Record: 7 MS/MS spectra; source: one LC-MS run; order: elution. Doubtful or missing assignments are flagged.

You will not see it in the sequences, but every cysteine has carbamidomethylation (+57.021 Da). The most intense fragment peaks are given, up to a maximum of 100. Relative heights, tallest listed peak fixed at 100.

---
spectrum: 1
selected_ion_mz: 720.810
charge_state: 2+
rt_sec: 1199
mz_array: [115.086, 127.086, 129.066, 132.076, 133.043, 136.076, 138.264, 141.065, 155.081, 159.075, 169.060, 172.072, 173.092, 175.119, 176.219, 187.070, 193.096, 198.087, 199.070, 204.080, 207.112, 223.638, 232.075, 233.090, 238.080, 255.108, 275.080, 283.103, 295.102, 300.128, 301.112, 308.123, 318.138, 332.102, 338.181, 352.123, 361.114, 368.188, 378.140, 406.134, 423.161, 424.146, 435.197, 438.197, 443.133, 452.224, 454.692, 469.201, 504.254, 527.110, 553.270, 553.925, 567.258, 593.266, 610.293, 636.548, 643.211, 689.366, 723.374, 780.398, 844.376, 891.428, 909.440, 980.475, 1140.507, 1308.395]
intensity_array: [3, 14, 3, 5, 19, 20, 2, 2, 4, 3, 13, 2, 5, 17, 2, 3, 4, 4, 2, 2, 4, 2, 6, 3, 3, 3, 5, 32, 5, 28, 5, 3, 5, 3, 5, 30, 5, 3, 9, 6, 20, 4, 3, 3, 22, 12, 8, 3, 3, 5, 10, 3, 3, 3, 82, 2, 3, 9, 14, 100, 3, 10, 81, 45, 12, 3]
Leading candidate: EGNCAEGLGTNYR [almost certain]
Protein match: Prothrombin (F2, P00734)
Assignments: 133.04 imm C(cam), 136.08 imm Y, 159.08 a2, 169.06 b2-H2O, 172.07 int(GN), 175.12 y1, 187.07 b2, 204.08 int(CA-CO), 232.08 int(CA), 275.08 int(NC), 283.10 b3-H2O, 301.11 b3, 332.10 int(GNC), 338.18 y2, 361.11 int(CAE), 435.20 y3-NH3, 443.13 b4-H2O, 452.22 y3, 553.27 y4, 593.27 y5-NH3, 610.29 y5, 643.21 b6-H2O, 723.37 y6, 780.40 y7, 891.43 y8-H2O, 909.44 y8, 980.48 y9, 1140.51 y10

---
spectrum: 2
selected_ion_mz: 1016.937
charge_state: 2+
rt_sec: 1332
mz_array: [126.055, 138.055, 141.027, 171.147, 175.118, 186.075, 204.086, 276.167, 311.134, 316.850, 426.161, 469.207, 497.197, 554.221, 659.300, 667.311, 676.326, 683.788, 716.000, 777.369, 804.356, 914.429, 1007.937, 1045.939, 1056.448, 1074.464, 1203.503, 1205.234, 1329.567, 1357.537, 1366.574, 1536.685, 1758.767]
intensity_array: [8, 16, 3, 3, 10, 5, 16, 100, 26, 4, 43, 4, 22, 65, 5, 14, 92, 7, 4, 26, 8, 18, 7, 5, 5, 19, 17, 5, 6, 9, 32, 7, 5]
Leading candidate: [-17.0265]-QAQDAGIYECHTPSTDTR [almost certain]
Protein match: Immunoglobulin superfamily member 8 (IGSF8, Q969P0)
Assignments: 175.12 y1, 276.17 y2, 311.13 b3, 426.16 b4, 469.21 a5, 497.20 b5, 554.22 b6, 659.30 y6-NH3, 667.31 b7, 676.33 y6, 683.79 y11²⁺, 777.37 y7, 804.36 y14²⁺, 914.43 y8, 1007.94 parent-H2O²⁺, 1056.45 y9-H2O, 1074.46 y9, 1203.50 y10, 1357.54 b12, 1366.57 y11, 1536.69 y13

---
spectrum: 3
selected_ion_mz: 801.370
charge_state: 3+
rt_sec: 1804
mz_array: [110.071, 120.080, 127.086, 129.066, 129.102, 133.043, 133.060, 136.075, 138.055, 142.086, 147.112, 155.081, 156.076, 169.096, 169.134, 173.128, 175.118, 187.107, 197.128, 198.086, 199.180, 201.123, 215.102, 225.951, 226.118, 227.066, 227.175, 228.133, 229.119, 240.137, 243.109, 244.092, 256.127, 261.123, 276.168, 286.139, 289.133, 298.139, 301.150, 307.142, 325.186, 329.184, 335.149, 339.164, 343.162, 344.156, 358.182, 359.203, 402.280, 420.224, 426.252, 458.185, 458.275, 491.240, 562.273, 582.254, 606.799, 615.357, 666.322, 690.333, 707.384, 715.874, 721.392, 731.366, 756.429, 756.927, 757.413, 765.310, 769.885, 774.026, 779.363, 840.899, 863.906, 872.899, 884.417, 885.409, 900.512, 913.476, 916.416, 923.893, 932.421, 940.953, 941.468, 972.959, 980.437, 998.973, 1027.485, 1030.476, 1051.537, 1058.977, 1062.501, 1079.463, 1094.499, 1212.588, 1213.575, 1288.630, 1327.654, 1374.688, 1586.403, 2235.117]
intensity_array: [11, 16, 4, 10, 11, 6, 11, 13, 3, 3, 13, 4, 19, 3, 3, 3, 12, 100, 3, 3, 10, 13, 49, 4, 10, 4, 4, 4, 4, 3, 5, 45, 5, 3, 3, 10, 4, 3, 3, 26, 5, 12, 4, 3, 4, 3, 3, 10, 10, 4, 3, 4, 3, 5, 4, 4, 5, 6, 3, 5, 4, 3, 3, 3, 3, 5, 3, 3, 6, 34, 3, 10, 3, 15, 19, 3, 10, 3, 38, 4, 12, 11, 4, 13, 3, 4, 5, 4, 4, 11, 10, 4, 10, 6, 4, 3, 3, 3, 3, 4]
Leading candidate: DVAGDISGNM[+15.9949]VDGYRDTSLLCK [almost certain]
Protein match: Discoidin, CUB and LCCL domain-containing protein 1 (DCBLD1, Q8N8Z6)
Assignments: 129.10 y1-H2O, 133.04 imm C(cam), 136.08 imm Y, 147.11 y1, 187.11 a2, 215.10 b2, 228.13 int(VAG), 244.09 int(AGD), 286.14 b3, 289.13 y2-H2O, 307.14 y2, 343.16 b4, 420.22 y3, 458.19 b5, 606.80 y10²⁺, 721.39 y6, 840.90 y15-CH4SO²⁺, 863.91 y15-H2O²⁺, 872.90 y15²⁺, 884.42 y16-CH4SO²⁺, 916.42 y16²⁺, 940.95 y17-CH4SO²⁺, 972.96 y17²⁺, 1030.48 y18²⁺, 1058.98 y19²⁺, 1062.50 y20-CH4SO²⁺, 1094.50 y20²⁺, 1212.59 y10

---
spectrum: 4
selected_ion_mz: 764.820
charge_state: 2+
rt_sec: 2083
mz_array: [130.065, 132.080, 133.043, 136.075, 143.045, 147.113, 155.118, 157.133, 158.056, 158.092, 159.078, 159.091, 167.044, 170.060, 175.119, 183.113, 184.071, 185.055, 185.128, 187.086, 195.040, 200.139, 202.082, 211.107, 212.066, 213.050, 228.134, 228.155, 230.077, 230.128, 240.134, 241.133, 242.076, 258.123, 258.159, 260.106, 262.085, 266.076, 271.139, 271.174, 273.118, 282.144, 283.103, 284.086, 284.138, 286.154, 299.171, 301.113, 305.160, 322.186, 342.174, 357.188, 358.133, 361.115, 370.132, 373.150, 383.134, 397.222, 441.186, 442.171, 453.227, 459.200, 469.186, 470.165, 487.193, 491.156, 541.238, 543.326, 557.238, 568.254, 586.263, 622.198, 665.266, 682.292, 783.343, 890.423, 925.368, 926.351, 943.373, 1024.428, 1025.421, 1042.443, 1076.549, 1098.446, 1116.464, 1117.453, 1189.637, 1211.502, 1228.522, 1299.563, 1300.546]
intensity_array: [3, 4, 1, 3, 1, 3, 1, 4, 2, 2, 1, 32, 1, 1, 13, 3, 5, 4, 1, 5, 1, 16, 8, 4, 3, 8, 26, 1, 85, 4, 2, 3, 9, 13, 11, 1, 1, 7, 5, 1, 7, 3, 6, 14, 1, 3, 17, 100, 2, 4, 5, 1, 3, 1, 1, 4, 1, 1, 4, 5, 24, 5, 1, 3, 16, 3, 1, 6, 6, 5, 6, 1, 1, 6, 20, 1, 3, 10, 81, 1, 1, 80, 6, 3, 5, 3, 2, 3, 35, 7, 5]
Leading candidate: NDAWVCTNDMFR [almost certain]
Protein match: Nuclear transport factor 2 (NUTF2, P61970)
Assignments: 133.04 imm C(cam), 158.09 y1-NH3, 159.09 imm W, 175.12 y1, 202.08 a2, 212.07 b2-H2O, 213.05 b2-NH3, 230.08 b2, 230.13 int(AW-CO), 258.12 int(AW), 258.16 int(WV-CO), 260.11 int(VC), 262.09 int(CT), 273.12 a3, 283.10 b3-H2O, 284.09 b3-NH3, 286.15 int(WV), 301.11 b3, 305.16 y2-NH3, 322.19 y2, 361.12 int(NDM), 373.15 int(DAW), 453.23 y3, 459.20 a4, 469.19 b4-H2O, 470.17 b4-NH3, 487.19 b4, 491.16 int(CTND), 568.25 y4, 586.26 b5, 665.27 y5-NH3, 682.29 y5, 783.34 y6, 925.37 y7-H2O, 926.35 y7-NH3, 943.37 y7, 1024.43 y8-H2O, 1025.42 y8-NH3, 1042.44 y8, 1211.50 y9-NH3, 1228.52 y9, 1299.56 y10

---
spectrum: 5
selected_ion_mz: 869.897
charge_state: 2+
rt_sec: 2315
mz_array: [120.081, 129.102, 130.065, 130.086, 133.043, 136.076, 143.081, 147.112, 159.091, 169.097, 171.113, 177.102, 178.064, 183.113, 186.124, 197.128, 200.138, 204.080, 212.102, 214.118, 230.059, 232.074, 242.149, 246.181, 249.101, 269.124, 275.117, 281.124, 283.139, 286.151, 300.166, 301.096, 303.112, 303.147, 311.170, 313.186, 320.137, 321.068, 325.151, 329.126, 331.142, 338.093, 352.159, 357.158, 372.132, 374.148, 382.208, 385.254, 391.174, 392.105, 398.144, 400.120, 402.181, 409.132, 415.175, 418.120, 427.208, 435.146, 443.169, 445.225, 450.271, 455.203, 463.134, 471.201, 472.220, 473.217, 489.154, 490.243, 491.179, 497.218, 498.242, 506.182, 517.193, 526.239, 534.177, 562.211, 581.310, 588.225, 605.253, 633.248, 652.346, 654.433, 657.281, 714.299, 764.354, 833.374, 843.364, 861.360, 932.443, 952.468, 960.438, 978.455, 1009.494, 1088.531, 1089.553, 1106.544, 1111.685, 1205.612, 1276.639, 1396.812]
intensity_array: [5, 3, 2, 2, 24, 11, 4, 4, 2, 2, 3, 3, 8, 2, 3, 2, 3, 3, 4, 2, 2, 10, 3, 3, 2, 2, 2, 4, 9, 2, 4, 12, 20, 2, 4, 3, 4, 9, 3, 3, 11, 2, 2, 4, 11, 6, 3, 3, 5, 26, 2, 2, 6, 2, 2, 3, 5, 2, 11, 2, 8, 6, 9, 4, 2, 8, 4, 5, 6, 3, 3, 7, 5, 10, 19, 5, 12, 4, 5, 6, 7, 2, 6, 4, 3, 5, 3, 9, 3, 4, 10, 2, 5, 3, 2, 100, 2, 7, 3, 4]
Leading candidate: AACCAVPGGGWAMGFVK [almost certain]
Protein match: Endonuclease domain-containing 1 protein (ENDOD1, O94919)
Assignments: 120.08 imm F, 129.10 y1-H2O, 130.09 y1-NH3, 133.04 imm C(cam), 143.08 b2, 147.11 y1, 159.09 imm W, 212.10 int(PGG), 246.18 y2, 269.12 int(PGGG), 275.12 a3, 303.11 b3, 311.17 int(VPGG), 331.14 int(CAV), 392.11 int(ACC), 450.27 y4, 455.20 int(PGGGW), 506.18 a5, 526.24 int(PGGGWA), 534.18 b5, 581.31 y5, 605.25 a6, 633.25 b6, 652.35 y6, 952.47 y9, 1009.49 y10, 1106.54 y11, 1205.61 y12, 1276.64 y13

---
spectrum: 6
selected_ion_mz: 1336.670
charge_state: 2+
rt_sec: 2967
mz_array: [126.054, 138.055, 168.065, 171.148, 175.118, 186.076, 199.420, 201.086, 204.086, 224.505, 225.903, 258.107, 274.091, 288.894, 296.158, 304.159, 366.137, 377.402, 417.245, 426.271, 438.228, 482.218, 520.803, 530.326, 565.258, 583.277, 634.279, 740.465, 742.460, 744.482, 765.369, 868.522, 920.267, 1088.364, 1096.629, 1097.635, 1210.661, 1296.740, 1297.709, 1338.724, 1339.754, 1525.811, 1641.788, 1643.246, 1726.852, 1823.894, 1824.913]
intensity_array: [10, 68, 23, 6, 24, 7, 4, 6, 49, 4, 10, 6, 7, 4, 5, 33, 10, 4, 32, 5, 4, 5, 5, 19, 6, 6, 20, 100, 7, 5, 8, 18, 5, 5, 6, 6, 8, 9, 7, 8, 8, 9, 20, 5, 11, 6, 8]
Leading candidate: QIAEGTSISEMWQNDLQPLLIER with an M+1 precursor [about even] or Q[+0.9840]IAEGTSISEMWQNDLQPLLIER [less likely] or QIAEGTSISEMWQ[+0.9840]NDLQPLLIER [less likely]
Protein match: Glutaminyl-peptide cyclotransferase (QPCT, Q16769)
Assignments (best match): 175.12 y1, 201.09 int(AE), 258.11 int(AEG), 296.16 b3-NH3, 304.16 y2, 417.25 y3, 482.22 b5-NH3, 530.33 y4, 583.28 b6-NH3, 740.47 y6, 868.52 y7, 1096.63 y9, 1097.64 y9 isotope, 1210.66 y10, 1338.72 y11

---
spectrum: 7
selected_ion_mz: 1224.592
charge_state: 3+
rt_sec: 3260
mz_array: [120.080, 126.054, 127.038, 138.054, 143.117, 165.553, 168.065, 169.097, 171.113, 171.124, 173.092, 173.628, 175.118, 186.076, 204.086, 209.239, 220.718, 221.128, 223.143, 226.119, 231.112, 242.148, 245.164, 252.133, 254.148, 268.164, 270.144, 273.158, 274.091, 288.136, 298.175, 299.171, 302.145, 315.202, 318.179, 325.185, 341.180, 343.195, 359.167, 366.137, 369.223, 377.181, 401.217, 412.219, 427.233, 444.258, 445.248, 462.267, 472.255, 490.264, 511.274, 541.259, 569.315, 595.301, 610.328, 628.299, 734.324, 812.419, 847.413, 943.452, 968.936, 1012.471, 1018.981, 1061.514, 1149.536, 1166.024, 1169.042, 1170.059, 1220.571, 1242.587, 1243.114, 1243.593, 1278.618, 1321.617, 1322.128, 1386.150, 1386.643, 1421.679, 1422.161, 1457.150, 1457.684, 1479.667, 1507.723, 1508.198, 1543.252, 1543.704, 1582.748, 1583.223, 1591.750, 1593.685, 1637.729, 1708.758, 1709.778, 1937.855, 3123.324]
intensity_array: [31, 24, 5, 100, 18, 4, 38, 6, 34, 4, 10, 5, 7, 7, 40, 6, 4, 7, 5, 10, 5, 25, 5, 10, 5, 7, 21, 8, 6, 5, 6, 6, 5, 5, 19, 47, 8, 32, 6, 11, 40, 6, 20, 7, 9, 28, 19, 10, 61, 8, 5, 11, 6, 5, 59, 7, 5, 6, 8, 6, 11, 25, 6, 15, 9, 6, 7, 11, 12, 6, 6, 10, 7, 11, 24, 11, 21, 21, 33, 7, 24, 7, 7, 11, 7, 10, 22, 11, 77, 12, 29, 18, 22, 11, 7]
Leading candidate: GLATFPATAAESAFSTLVEVAGTCVAHSEGEPGSPPR [almost certain]
Protein match: Ephrin type-A receptor 10 (EPHA10, Q5JZY3)
Assignments: 120.08 imm F, 143.12 a2, 169.10 int(PA), 171.11 b2, 173.09 int(AT), 175.12 y1, 242.15 b3, 252.13 int(PAT-H2O), 270.14 int(PAT), 315.20 a4, 325.19 b4-H2O, 341.18 int(PATA), 343.20 b4, 369.22 y3, 412.22 int(PATAA), 462.27 a5, 472.26 b5-H2O, 490.26 b5, 541.26 int(PATAAE), 569.32 b6-H2O, 610.33 y6, 812.42 b9-H2O, 968.94 y19²⁺, 1012.47 y10, 1149.54 y11, 1169.04 y23²⁺, 1220.57 y12, 1242.59 y24²⁺, 1321.62 y26²⁺, 1322.13 y26²⁺ isotope, 1386.15 y27²⁺, 1386.64 y27²⁺ isotope, 1421.68 y28²⁺, 1479.67 y14, 1507.72 y30²⁺, 1543.25 y31²⁺, 1582.75 y32-H2O²⁺, 1583.22 y32-NH3²⁺, 1591.75 y32²⁺, 1637.73 y16, 1708.76 y17

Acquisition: Sample source (organism): Homo sapiens. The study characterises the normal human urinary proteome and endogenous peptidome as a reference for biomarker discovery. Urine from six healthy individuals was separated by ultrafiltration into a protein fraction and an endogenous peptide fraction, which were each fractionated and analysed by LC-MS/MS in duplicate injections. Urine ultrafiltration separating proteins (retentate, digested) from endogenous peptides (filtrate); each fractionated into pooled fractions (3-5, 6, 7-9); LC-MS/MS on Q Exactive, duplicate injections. Which fragmentation method? HCD.